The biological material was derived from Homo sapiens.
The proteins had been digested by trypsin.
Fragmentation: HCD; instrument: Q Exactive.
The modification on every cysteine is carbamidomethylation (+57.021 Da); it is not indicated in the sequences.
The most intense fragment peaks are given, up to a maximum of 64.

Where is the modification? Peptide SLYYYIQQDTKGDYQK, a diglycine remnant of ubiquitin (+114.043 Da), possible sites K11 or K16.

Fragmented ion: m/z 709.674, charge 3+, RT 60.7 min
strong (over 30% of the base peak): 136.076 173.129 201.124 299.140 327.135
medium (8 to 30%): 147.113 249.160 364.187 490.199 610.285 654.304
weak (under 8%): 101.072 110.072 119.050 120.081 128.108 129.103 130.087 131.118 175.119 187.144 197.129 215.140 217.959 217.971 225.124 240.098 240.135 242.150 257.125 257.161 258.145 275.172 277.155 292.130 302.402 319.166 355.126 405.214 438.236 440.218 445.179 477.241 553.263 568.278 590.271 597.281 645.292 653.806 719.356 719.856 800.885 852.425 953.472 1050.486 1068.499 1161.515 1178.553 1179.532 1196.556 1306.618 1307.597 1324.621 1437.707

Placement on K11 fits y1 at 147.113, y3 at 438.236 and y5 at 610.285; placement on K16 does not. K11 carries the modification: SLYYYIQQDTK[+114.0429]GDYQK.

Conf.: very strong
Peak labels: a2 173.13, imm(Y) 136.08, int. YY-CO 299.14, int. YY 327.14, b2 201.12, y5 610.29, int. LY-CO 249.16, int. YYY 490.20, y10-NH3^2+ 654.30, b3 364.19, y1 147.11, y3 438.24, y8 1068.50, y1-H2O 129.10, y7 953.47, int. IQ 242.15, y10-H2O^2+ 653.81, y2-NH3 258.15, imm(Q) 101.07, int. LY 277.16, y10-NH3 1307.60, y1-NH3 130.09, y9-NH3 1179.53, y6 852.43, int. YIQ 405.21, y9 1196.56, y10 1324.62, int. LYY 440.22, y12^2+ 800.89, int. QQ 257.13, int. YQ 292.13, y2-H2O 257.16, y4 553.26, y11^2+ M+1 719.86, y11^2+ 719.36, y2 275.17, y7^2+ 477.24, y9-NH3^2+ 590.27, y11 1437.71, y9-H2O 1178.55, int. YYIQ 568.28, y10-H2O 1306.62, y8-H2O 1050.49